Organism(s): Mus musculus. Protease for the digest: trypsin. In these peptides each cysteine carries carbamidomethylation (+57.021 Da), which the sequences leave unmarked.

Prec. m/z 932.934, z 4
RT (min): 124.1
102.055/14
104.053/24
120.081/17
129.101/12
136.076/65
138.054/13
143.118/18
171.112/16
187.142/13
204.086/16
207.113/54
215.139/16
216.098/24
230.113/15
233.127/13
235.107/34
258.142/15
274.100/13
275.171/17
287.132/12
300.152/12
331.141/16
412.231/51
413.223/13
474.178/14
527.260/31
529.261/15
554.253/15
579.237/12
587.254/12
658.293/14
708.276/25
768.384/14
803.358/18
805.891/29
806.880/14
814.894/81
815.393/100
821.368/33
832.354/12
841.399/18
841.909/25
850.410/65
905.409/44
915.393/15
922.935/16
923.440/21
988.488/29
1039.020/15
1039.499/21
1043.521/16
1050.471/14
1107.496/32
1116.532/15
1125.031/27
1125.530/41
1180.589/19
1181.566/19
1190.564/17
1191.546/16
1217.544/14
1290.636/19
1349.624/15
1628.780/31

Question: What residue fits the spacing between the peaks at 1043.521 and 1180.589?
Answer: Between the peaks lies a gap of 137.068, matching histidine (H), for which the residue mass is 137.059.

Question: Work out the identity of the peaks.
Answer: y2 +QK at 275.171; y3 +H at 412.231; y4 +N[+0.9840] at 527.260; y8 at 1043.521; y9 +H at 1180.589; y13 at 1628.780; y13 2+ at 814.894; y14 2+ +A at 850.410; y16 2+ +LY at 988.488; y17 2+ +T at 1039.020; y19 2+ +GD at 1125.031; y20 2+ +M at 1190.564; b2 +AY at 235.107; b5 +SQE at 579.237; b6 +E at 708.276; b7 +I at 821.368; b9 +TQ at 1050.471; b10 +G at 1107.496; b12 +LE at 1349.624; y1-H2O at 129.101; y2-NH3 at 258.142; y13-H2O 2+ at 805.891; y14-H2O 2+ at 841.399; y14-NH3 2+ at 841.909; y15-H2O 2+ at 922.935; y15-NH3 2+ at 923.440; y19-NH3 2+ at 1116.532; y20-H2O 2+ at 1181.566; b7-H2O at 803.358; a2 at 207.113; int(GL-CO) at 143.118; int(GL) at 171.112; int(IT-CO) at 187.142; int(IT) at 215.139; int(SQ) at 216.098; int(TQ) at 230.113; Imm-E at 102.055; Imm-M at 104.053; Imm-F at 120.081; Imm-Y at 136.076; y13 2+ isotope at 815.393; y19 2+ isotope at 1125.530

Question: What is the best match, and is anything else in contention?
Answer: AYSQEEITQGLEMGDTLYAPYSTHFQLQN[+0.9840]HQK
Assignment confidence: 95%

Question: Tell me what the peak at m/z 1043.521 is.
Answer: m/z 1043.521: y8, the last 8 residues (FQLQNHQK), charge 1+.

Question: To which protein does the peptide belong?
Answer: Retinoic acid-induced protein 3 (Gprc5a, Q8BHL4), residues 301 to 332.

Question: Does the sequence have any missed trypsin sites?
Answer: No missed cleavages.

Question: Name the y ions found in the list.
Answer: y2, y3, y4, y8, y9, y13, y14, y16, y17, y19 and y20.